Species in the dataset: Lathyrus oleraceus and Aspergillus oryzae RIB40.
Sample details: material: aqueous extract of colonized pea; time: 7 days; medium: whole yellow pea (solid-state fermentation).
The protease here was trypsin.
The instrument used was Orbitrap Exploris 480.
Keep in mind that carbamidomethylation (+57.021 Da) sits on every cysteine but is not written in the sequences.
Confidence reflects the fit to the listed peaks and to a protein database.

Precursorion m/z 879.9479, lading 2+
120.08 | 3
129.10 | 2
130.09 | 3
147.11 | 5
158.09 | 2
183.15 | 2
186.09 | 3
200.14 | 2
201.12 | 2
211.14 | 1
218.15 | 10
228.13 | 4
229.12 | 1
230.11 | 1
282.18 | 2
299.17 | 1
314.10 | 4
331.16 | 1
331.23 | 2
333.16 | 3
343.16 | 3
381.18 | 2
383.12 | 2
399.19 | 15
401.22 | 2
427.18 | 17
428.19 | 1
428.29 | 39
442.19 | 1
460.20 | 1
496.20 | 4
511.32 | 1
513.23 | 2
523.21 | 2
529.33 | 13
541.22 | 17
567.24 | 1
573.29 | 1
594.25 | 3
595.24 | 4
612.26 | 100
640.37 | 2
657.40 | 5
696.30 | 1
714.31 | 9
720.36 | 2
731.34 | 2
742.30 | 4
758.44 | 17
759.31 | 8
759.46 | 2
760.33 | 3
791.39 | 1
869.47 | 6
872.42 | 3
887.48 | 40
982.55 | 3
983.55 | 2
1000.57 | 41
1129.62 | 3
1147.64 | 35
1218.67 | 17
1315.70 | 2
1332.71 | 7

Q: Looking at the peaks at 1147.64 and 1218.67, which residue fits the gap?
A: For a gap of 71.03, the match is alanine (A), with residue mass 71.04.

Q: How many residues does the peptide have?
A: A total of 16 residues.

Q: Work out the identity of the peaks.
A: [(147.11, "y1 +K"), (218.15, "y2 +A"), (331.23, "y3 +I"), (428.29, "y4 +P"), (529.33, "y5 +T"), (657.40, "y6 +Q"), (758.44, "y7 +T"), (887.48, "y8 +E"), (1000.57, "y9 +I"), (1147.64, "y10 +F"), (1218.67, "y11 +A"), (1332.71, "y12 +N"), (314.10, "b3 +[Gln->pyro-Glu]-QSD"), (427.18, "b4 +L"), (541.22, "b5 +N"), (612.26, "b6 +A"), (872.42, "b8 +FI"), (129.10, "y1-H2O"), (130.09, "y1-NH3"), (200.14, "y2-H2O"), (201.12, "y2-NH3"), (640.37, "y6-NH3"), (869.47, "y8-H2O"), (982.55, "y9-H2O"), (983.55, "y9-NH3"), (1129.62, "y10-H2O"), (1315.70, "y12-NH3"), (523.21, "b5-H2O"), (594.25, "b6-H2O"), (595.24, "b6-NH3"), (742.30, "b7-NH3"), (399.19, "a4"), (513.23, "a5"), (158.09, "NA-CO internal"), (183.15, "PI-CO internal"), (186.09, "NA internal"), (211.14, "PI internal"), (228.13, "LN internal"), (229.12, "DL internal"), (230.11, "TQ internal"), (282.18, "PIA internal"), (299.17, "LNA internal"), (331.16, "TQT internal"), (333.16, "NAF internal"), (343.16, "DLN internal"), (460.20, "ETQT internal"), (120.08, "imm. F")]

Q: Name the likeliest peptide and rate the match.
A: [Gln->pyro-Glu]-QSDLNAFIETQTPIAK - 99%

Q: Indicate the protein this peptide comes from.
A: glucan 1,4-alpha-glucosidase (AO090003000321, Q2ULP9, Aspergillus oryzae), residues 27 to 42.

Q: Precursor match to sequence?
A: Computed m/z 879.9491, giving -1.3 ppm error.

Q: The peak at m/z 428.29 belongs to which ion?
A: mz=428.29; ion=y4; description=the last 4 residues (PIAK), charge 1+

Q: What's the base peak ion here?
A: m/z 612.26, ion b6, the first 6 residues (QSDLNA), charge 1+.